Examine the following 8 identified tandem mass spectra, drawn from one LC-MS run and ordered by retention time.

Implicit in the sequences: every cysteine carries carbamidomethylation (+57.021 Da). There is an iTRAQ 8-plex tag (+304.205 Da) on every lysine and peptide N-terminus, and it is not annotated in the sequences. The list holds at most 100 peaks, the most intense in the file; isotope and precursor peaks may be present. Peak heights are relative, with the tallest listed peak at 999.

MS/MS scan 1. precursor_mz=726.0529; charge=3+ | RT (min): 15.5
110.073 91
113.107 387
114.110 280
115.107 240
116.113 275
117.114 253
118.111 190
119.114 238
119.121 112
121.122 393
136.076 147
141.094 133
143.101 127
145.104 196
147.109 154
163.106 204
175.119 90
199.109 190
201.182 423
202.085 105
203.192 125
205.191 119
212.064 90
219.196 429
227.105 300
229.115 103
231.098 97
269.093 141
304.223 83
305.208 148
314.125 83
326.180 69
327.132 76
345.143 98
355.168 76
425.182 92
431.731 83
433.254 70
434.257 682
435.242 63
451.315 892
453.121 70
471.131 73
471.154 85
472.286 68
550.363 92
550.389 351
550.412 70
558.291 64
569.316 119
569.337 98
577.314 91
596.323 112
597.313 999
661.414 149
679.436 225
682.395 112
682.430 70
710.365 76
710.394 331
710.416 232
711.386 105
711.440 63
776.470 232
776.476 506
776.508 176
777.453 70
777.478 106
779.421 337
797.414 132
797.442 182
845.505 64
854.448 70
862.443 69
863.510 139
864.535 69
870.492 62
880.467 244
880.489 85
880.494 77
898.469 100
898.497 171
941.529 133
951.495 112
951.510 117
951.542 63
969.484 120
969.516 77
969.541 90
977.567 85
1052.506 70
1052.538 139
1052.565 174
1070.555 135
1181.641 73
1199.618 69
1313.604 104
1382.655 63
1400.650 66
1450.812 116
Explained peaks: 451.32 [y1+ +K], 550.39 [y2+ +V], 679.44 [y3+ +E], 776.48 [y4+ +P], 863.51 [y5+ +S], 977.57 [y6+ +N], 434.26 [b1+ +E], 597.31 [b2+ +Y], 710.39 [b3+ +I], 797.44 [b4+ +S], 898.47 [b5+ +T], 969.52 [b6+ +A], 1070.56 [b7+ +T], 1199.62 [b8+ +E], 661.41 [y3-H2O+], 845.51 [y5-H2O+], 779.42 [b4-H2O+], 880.47 [b5-H2O+], 951.51 [b6-H2O+], 1052.57 [b7-H2O+], 1382.66 [b10-H2O+], 569.32 [a2+], 682.40 [a3+], 229.12 [EV internal], 231.10 [TE internal], 136.08 [immonium Y], 113.11 [reporter ion], 114.11 [reporter ion], 115.11 [reporter ion], 116.11 [reporter ion], 117.11 [reporter ion], 118.11 [reporter ion], 119.11 [reporter ion], 119.12 [reporter ion], 121.12 [reporter ion], 777.48 [y4+ isotope]
Candidate sequences:
1. EYISTATENSPEVK | 99%
Monoisotopic mass: 2175.1521 Da

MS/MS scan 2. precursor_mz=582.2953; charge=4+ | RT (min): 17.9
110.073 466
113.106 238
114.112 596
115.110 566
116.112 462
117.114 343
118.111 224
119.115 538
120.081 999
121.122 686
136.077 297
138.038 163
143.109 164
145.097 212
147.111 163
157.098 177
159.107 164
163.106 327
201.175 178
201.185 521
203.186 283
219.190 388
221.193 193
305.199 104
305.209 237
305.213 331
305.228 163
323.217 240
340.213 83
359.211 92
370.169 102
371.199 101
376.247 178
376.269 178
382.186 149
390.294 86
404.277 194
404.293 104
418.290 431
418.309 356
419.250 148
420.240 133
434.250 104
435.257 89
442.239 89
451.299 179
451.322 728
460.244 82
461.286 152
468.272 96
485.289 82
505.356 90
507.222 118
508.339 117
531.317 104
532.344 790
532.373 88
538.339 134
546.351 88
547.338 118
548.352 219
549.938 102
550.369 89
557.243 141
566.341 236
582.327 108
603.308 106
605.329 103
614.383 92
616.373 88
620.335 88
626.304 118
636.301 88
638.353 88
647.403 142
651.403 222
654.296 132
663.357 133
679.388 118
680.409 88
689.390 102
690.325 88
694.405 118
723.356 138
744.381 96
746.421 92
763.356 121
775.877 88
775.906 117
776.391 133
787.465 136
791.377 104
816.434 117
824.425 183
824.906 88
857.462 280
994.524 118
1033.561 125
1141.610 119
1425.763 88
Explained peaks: 451.32 [y1+ +K], 566.34 [y2+ +D], 694.41 [y4+ +GA], 857.46 [y5+ +Y], 994.52 [y6+ +H], 1141.61 [y7+ +F], 775.88 [y12++], 824.43 [y13++ +P], 549.94 [y13+++], 418.29 [b1+ +I], 532.34 [b2+ +N], 390.29 [a1+], 651.40 [a3+], 370.17 [PGGGT internal], 110.07 [immonium H], 136.08 [immonium Y], 305.21 [intact tag], 113.11 [reporter ion], 114.11 [reporter ion], 115.11 [reporter ion], 116.11 [reporter ion], 117.11 [reporter ion], 118.11 [reporter ion], 119.12 [reporter ion], 121.12 [reporter ion]
Candidate sequences:
1. INFPGGGTHFHYGADK | 99%
Monoisotopic mass: 2325.2116 Da

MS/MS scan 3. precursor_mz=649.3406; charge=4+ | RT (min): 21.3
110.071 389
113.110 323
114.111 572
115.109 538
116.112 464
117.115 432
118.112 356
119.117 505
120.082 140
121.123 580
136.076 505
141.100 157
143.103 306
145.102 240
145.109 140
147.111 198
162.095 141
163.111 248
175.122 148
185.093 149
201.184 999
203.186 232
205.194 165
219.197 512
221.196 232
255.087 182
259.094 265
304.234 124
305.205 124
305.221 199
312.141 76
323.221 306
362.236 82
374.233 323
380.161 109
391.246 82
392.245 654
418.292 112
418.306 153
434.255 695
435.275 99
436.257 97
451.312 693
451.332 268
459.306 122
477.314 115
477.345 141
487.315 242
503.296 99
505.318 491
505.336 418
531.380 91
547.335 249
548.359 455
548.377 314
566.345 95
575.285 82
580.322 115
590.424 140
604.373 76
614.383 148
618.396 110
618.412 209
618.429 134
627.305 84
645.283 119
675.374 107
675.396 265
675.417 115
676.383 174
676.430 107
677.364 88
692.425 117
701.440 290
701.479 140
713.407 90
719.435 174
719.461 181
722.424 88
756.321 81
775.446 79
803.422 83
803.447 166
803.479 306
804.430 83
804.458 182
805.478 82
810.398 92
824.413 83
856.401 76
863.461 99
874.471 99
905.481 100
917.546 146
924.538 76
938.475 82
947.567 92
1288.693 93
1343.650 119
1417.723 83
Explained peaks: 451.31 [y1+ +K], 614.38 [y2+ +Y], 580.32 [y6++], 1288.69 [y7+ +E], 1417.72 [y8+ +E], 824.41 [y10++ +TE], 938.48 [y12++ +VE], 392.25 [b1+ +S], 505.34 [b2+ +I], 618.41 [b3+ +I], 719.46 [b4+ +T], 947.57 [b6+ +VE], 487.32 [b2-H2O+], 701.44 [b4-H2O+], 590.42 [a3+], 136.08 [immonium Y], 113.11 [reporter ion], 114.11 [reporter ion], 115.11 [reporter ion], 116.11 [reporter ion], 117.12 [reporter ion], 118.11 [reporter ion], 119.12 [reporter ion]
Candidate sequences:
1. SIITVETEEEREPYYK | 99%
Monoisotopic mass: 2593.3737 Da
Protein match: glutathione transferase (Ahy_B03g062659, A0A444ZV31)

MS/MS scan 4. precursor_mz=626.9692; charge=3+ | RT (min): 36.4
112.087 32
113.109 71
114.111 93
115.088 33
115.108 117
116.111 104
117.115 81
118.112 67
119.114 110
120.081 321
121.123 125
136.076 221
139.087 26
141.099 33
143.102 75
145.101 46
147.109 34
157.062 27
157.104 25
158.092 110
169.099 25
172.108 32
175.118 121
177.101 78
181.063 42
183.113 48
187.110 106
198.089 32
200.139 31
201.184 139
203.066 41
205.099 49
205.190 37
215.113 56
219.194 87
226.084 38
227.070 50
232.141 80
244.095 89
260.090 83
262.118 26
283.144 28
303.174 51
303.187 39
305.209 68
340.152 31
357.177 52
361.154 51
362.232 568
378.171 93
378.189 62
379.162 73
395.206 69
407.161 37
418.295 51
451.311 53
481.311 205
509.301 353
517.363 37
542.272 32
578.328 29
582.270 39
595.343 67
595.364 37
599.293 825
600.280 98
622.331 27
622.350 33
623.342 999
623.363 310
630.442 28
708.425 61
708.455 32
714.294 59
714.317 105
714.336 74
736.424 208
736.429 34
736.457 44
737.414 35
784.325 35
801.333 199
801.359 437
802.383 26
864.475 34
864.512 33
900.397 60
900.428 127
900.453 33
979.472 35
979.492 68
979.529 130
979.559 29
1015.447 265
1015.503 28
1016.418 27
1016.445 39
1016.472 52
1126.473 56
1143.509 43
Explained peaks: 175.12 [y1+ +R], 232.14 [y2+ +G], 395.21 [y3+ +Y], 542.27 [y4+ +F], 599.29 [y5+ +G], 714.32 [y6+ +D], 801.36 [y7+ +S], 900.43 [y8+ +V], 1015.45 [y9+ +D], 1143.51 [y10+ +Q], 362.23 [b1+ +G], 509.30 [b2+ +F], 623.34 [b3+ +N], 736.43 [b4+ +L], 864.48 [b5+ +Q], 979.53 [b6+ +D], 158.09 [y1-NH3+], 215.11 [y2-NH3+], 378.17 [y3-NH3+], 582.27 [y5-NH3+], 784.33 [y7-NH3+], 1126.47 [y10-NH3+], 481.31 [a2+], 595.34 [a3+], 169.10 [VS-H2O internal], 177.10 [GF-CO internal], 187.11 [VS internal], 203.07 [SD internal], 205.10 [GF internal], 244.10 [QD internal], 262.12 [FN internal], 357.18 [LQD internal], 112.09 [immonium R-NH3], 136.08 [immonium Y], 113.11 [reporter ion], 114.11 [reporter ion], 115.11 [reporter ion], 116.11 [reporter ion], 117.12 [reporter ion], 118.11 [reporter ion], 119.11 [reporter ion], 121.12 [reporter ion], 1016.45 [y9+ isotope]
Candidate sequences:
1. GFNLQDVSDGFYGR | 99%
Monoisotopic mass: 1877.9215 Da

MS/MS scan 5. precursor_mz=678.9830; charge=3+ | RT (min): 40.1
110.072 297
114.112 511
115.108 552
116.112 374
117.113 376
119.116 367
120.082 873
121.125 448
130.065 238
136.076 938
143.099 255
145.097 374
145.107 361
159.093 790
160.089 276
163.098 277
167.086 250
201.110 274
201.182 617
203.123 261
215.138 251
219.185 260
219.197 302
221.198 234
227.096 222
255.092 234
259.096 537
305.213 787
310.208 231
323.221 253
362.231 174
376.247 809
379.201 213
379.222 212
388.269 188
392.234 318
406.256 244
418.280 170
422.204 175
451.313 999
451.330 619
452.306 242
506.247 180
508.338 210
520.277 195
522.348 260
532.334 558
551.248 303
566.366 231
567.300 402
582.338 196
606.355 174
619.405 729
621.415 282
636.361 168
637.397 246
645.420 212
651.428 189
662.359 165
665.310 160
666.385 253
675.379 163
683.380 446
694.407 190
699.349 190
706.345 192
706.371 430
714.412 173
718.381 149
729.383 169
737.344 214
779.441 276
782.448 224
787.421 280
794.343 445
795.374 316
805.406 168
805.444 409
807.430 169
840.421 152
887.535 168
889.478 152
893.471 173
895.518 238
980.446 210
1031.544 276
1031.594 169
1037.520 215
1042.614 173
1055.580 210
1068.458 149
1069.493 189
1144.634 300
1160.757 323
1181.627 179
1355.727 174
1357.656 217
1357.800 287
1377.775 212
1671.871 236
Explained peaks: 737.34 [y6+], 980.45 [y8+ +WG], 665.31 [y11++ +VYS], 706.37 [b4+], 805.44 [b5+ +V], 1037.52 [b7-H2O+], 136.08 [immonium Y], 159.09 [immonium W], 305.21 [intact tag], 114.11 [reporter ion], 115.11 [reporter ion], 116.11 [reporter ion], 117.11 [reporter ion], 119.12 [reporter ion]
Candidate sequences:
1. SQGEVYSWGWGDFGR | 90%
Monoisotopic mass: 2033.9538 Da

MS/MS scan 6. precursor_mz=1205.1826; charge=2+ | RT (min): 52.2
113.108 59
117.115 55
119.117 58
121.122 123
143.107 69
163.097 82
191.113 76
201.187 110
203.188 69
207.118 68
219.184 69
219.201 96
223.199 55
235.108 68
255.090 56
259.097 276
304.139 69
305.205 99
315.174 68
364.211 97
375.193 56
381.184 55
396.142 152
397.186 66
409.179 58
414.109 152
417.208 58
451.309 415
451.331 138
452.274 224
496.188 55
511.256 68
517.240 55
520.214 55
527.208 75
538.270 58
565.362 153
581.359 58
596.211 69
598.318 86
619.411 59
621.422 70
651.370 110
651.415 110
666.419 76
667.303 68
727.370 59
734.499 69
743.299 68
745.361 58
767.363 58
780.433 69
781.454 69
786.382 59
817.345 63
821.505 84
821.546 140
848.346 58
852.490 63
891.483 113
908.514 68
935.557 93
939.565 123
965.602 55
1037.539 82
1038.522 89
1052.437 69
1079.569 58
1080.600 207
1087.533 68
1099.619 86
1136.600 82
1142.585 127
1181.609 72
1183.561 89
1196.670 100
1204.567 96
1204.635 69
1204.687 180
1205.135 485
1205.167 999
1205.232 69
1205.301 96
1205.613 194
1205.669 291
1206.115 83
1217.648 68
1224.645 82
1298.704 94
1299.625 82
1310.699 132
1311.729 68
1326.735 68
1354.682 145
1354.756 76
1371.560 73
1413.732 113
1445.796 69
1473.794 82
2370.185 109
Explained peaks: 451.31 [y1+ +K], 1099.62 [y7+], 452.27 [b1+ +F], 565.36 [b2+ +I], 666.42 [b3+ +T], 852.49 [b5+ +GE], 1080.60 [b7+ +LD], 1310.70 [b9+ +MV], 1311.73 [y9-H2O+], 1196.67 [p-NH3++], 1205.17 [p++], 113.11 [reporter ion], 117.12 [reporter ion], 119.12 [reporter ion], 121.12 [reporter ion]
Candidate sequences:
1. FITGELDMVYTSPSIK | 90%
Monoisotopic mass: 2408.3123 Da

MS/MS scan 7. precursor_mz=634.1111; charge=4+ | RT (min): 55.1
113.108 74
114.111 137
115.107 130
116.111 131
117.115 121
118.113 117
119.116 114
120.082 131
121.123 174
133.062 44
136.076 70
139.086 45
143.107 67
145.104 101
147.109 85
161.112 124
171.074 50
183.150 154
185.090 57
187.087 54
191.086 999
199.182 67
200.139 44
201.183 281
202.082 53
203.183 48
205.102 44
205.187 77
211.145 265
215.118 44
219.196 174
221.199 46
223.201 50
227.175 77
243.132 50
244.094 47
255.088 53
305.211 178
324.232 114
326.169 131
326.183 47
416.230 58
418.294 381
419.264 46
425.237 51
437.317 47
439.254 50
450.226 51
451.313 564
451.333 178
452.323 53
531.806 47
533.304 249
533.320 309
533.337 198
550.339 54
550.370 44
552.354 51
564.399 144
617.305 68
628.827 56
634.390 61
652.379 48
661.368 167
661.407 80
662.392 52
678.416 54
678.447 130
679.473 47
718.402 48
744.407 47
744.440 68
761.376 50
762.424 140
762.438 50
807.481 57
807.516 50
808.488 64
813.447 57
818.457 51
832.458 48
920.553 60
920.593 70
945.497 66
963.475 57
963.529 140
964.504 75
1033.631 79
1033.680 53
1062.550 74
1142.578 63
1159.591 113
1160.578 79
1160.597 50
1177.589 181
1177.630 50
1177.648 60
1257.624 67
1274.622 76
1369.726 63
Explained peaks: 451.31 [y1+ +K], 564.40 [y2+ +I], 678.45 [y3+ +N], 807.48 [y4+ +E], 418.29 [b1+ +L], 533.32 [b2+ +D], 762.42 [b4+ +QT], 1177.59 [b8+], 661.41 [y3-NH3+], 744.41 [b4-H2O+], 945.50 [b6-H2O+], 1159.59 [b8-H2O+], 1160.58 [b8-NH3+], 1257.62 [b9-NH3+], 1369.73 [b10-H2O+], 326.17 [DPL internal], 425.24 [VDPL internal], 439.25 [DPLI internal], 305.21 [intact tag], 113.11 [reporter ion], 114.11 [reporter ion], 115.11 [reporter ion], 116.11 [reporter ion], 117.12 [reporter ion], 118.11 [reporter ion], 119.12 [reporter ion], 1160.60 [b8-H2O+ isotope]
Candidate sequences:
1. LDQTSNVDPLILLENIK | 99%
Monoisotopic mass: 2532.4624 Da
Protein match: 4-(cytidine 5'-diphospho)-2-C-methyl-D-erythritol kinase (Ahy_A07g034315, A0A445CBS5)

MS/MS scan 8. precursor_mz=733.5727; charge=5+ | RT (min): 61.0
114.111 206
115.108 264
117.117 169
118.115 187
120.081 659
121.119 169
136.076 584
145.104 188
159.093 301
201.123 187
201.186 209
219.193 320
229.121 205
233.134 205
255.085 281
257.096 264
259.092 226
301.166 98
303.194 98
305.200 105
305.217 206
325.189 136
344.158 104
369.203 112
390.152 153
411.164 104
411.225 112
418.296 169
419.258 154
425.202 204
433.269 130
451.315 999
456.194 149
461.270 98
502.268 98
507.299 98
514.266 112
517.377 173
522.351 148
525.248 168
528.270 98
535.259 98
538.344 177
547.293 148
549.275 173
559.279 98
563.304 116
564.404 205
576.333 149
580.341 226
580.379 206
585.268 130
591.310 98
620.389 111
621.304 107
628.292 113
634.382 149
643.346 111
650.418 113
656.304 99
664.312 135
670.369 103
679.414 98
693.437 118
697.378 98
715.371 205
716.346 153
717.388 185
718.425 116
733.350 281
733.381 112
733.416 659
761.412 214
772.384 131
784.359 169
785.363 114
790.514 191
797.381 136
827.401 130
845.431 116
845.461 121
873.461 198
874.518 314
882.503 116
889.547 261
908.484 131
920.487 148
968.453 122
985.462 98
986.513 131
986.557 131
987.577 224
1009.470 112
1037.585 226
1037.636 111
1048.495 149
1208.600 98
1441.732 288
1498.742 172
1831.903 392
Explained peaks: 451.32 [y1+ +K], 679.41 [y3+ +VE], 576.33 [b2+ +RD], 873.46 [b5+ +PAE], 986.56 [b6+ +I], 1441.73 [b10+], 1831.90 [b14+], 908.48 [y14-NH3++], 159.09 [immonium W], 114.11 [reporter ion], 115.11 [reporter ion], 117.12 [reporter ion], 118.12 [reporter ion], 121.12 [reporter ion]
Candidate sequences:
1. RDPAEIPWGDFGADFVVESSGVFTTVEK | 90%
Monoisotopic mass: 3662.8718 Da
Protein match: Glyceraldehyde-3-phosphate dehydrogenase (Ahy_B08g090770, A0A444Y0K0)

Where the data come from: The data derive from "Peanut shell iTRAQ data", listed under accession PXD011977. Species: Arachis hypogaea. Recorded for this sample: run type: fraction series; material: shell; extract: high-pH reversed-phase peptide fraction; itraq channels: mixed treatment conditions. Enzymatic digestion was performed using trypsin. Instrument used: TripleTOF 5600.